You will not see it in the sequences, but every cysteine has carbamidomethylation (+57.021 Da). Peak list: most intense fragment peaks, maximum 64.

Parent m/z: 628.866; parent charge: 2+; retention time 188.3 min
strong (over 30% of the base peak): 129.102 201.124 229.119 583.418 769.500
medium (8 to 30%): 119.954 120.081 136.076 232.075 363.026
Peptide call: LDTSAWPLLLK
ID confidence: probable
Monoisotopic mass: 1255.7176 Da
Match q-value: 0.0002
Residues the ladder does not order: L1-D2, T3-A5, P7-K11
Ions assigned: y1-H2O at 129.102; a2 at 201.124; b2 at 229.119; y5 at 583.418; y6 at 769.500

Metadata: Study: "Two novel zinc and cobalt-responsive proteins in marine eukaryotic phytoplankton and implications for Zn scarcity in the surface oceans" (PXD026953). Sample details: organism: Thalassiosira pseudonana; strain: CCMP1335; material: whole cells; treatment: zinc added (no cobalt); time: log phase; medium: EDTA-buffered trace metal seawater medium. Cleaved with trypsin. Recorded on Q Exactive.